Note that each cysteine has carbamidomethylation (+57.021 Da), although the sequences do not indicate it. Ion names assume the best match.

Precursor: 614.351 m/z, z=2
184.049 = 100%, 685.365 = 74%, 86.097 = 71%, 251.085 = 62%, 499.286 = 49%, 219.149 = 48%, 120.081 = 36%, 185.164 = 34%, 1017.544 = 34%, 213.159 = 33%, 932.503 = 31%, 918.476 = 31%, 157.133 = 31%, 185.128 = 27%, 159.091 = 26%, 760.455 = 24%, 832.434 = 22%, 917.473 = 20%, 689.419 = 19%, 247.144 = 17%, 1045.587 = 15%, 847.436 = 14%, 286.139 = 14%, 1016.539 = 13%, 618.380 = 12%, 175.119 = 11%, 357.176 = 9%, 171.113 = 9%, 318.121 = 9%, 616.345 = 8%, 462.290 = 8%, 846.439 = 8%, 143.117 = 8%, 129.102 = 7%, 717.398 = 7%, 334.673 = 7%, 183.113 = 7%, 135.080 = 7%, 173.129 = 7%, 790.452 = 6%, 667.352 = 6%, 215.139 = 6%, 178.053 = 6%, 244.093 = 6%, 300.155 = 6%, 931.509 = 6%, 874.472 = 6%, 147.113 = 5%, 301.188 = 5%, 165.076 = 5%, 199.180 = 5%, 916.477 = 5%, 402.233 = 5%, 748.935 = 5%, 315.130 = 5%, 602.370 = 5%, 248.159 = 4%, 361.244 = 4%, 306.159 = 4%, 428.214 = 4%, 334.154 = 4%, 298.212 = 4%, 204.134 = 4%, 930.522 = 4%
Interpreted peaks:
175.119 → y1
301.188 → y5++
916.477 → y8
213.159 → b2
185.164 → a2
86.097 → imm L/I
Peptide call: VLVAEDEALIR
Assignment confidence: good
Not ruled out: nothing close
Modifications: none
Theoretical neutral mass: 1226.6871 Da
Bonds covered: 4 of 10
Taxon: Amycolatopsis mediterranei
Observed mass: 1226.687 Da
Order not fixed by the main ion series: V1-L2, A4-D6, E7-I10

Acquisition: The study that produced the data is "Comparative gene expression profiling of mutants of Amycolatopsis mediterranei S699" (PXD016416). In terms of species, the sample is from Amycolatopsis mediterranei S699. Sample conditions: material: cells. The digestion used trypsin. These spectra were measured on Q Exactive.